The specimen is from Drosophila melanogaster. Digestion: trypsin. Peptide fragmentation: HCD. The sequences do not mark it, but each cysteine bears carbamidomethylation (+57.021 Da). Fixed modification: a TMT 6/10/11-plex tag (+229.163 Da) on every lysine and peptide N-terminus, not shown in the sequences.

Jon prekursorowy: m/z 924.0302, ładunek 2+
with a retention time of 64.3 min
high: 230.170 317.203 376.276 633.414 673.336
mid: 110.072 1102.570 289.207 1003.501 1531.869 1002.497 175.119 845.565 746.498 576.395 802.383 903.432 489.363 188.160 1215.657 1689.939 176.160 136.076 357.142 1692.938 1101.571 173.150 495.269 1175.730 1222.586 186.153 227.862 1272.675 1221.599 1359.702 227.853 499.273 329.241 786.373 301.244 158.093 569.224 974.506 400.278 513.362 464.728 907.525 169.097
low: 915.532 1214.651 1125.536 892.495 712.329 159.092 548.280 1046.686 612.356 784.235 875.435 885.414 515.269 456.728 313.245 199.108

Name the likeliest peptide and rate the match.
SPSGDETVVIGSIK, probability 99%

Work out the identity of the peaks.
230.170 is whole tag | 317.203 is b_1 | 376.276 is y_1 | 633.414 is y_4 | 673.336 is b_5 | 289.207 is a_1 | 1003.501 is b_8 13C | 1002.497 is b_8 | 845.565 is y_6 | 746.498 is y_5 | 576.395 is y_3 | 802.383 is b_6 | 903.432 is b_7 | 489.363 is y_2 | 357.142 is int PSGD | 1101.571 is b_9 | 974.506 is a_8 | 1214.651 is b_10 | 875.435 is a_7 | 885.414 is b_7-18

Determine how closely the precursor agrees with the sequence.
m/z calculated: 924.0299. Resulting error: +0.3 ppm.

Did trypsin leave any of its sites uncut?
Count: 0.